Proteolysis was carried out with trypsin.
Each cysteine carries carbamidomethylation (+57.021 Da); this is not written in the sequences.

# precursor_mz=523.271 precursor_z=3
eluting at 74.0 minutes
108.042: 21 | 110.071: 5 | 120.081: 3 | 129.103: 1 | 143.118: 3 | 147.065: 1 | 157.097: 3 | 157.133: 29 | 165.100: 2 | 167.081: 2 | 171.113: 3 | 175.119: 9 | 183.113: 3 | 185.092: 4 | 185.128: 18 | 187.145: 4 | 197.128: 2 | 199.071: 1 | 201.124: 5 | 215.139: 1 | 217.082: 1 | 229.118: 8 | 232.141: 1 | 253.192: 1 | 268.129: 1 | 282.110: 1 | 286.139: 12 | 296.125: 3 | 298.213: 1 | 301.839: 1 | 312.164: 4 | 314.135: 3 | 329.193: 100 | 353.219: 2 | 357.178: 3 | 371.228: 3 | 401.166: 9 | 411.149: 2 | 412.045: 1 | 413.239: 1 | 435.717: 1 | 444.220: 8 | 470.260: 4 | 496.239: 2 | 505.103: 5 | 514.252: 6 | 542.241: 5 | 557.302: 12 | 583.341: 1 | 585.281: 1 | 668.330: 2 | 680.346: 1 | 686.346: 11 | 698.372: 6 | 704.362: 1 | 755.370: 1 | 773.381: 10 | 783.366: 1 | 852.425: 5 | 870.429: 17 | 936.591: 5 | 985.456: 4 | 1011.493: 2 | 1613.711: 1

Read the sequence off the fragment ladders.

Neutral mass 1566.791 Da (precursor m/z 523.271, 3+).

Starting from water plus a proton (19.018), the y series reads from the C-terminus:
y1 175.119: +156.101 = R
y2 232.141: +57.022 = G
y3 329.193: +97.052 = P
y4 444.220: +115.027 = D
y5 557.302: +113.082 = L/I
y6 686.346: +129.044 = E
y7 773.381: +87.035 = S
y8 870.429: +97.048 = P
y9 985.456: +115.027 = D
What remains between the final y ion and the whole peptide (MH+)? 582.34 = an unread stretch

b series | from N-terminus | start H+ (1.007):
b2 185.128: +184.121 = a gap consistent with A + L/I
b3 298.213: +113.085 = L/I
b4 413.239: +115.026 = D
b5 470.260: +57.021 = G
b6 583.341: +113.081 = L/I
b7 698.372: +115.031 = D
b(n) 1011.493: +313.121 = an unread stretch

That gives [184.121]LDGLDPSELDPGR; these steps do not settle the rest. Read L as L or I.

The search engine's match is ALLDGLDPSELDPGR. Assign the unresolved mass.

- AL: calculated 184.121, observed 184.121
Calculated mass 1566.789 Da; observed 1566.791 Da.

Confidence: confident
Peaks accounted for: y1 175.119, y2 232.141, y3 329.193, y3²⁺ 165.100, y4 444.220, y5 557.302, y6 686.346, y7 773.381, y8 870.429, y8²⁺ 435.717, y9 985.456, b2 185.128, b3 298.213, b4 413.239, b5 470.260, b6 583.341, b7 698.372, b10 1011.493, y3-NH3 312.164, y6-H2O 668.330, y7-H2O 755.370, y8-H2O 852.425, a2 157.133, GL-CO internal 143.118, PS-CO internal 157.097, PS-H2O internal 167.081, GL internal 171.113, PS internal 185.092, SE-H2O internal 199.071, LD-CO internal 201.124, SE internal 217.082, LD internal 229.118, LDG internal 286.139, PSE-H2O internal 296.125, PSE internal 314.135, DGLD internal 401.166, PSELD internal 542.241